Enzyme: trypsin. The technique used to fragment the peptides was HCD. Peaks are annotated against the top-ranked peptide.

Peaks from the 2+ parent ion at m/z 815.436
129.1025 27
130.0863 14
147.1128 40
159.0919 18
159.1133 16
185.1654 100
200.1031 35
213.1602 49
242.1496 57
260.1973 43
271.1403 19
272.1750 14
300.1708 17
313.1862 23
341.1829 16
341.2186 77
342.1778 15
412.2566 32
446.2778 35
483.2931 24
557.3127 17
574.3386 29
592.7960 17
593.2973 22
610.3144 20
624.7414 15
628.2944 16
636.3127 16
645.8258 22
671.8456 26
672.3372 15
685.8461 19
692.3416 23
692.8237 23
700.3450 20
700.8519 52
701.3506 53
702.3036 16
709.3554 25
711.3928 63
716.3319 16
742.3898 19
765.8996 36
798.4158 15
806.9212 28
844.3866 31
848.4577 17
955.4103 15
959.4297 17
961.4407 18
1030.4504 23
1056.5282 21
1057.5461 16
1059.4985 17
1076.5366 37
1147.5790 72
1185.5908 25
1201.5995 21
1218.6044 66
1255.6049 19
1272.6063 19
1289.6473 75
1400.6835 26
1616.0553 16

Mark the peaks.
| m/z | ion |
|---|---|
| 147.1128 | y1 |
| 260.1973 | y2 |
| 446.2778 | y3 |
| 574.3386 | y4 |
| 711.3928 | y5 |
| 848.4577 | y6 |
| 1076.5366 | y8 |
| 1147.5790 | y9 |
| 1218.6044 | y10 |
| 1289.6473 | y11 |
| 709.3554 | y12^2+ |
| 765.8996 | y13^2+ |
| 213.1602 | b2 |
| 341.2186 | b3 |
| 412.2566 | b4 |
| 483.2931 | b5 |
| 1056.5282 | b10 |
| 592.7960 | b11^2+ |
| 685.8461 | b12^2+ |
| 742.3898 | b13^2+ |
| 129.1025 | y1-H2O |
| 130.0863 | y1-NH3 |
| 557.3127 | y4-NH3 |
| 1059.4985 | y8-NH3 |
| 1201.5995 | y10-NH3 |
| 1272.6063 | y11-NH3 |
| 1400.6835 | y12-NH3 |
| 700.8519 | y12-NH3^2+ |
| 185.1654 | a2 |
| 806.9212 | precursor-NH3^2+ |
| 200.1031 | int(QA) |
| 242.1496 | int(LQ) |
| 271.1403 | int(QAA) |
| 272.1750 | int(WL-CO) |
| 300.1708 | int(WL) |
| 313.1862 | int(LQA) |
| 342.1778 | int(QAAA) |
| 159.0919 | imm W |
| 593.2973 | b11^2+ isotope |
| 701.3506 | y12-NH3^2+ isotope |

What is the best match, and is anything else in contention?
VLQAAANNHHQWLK, 99%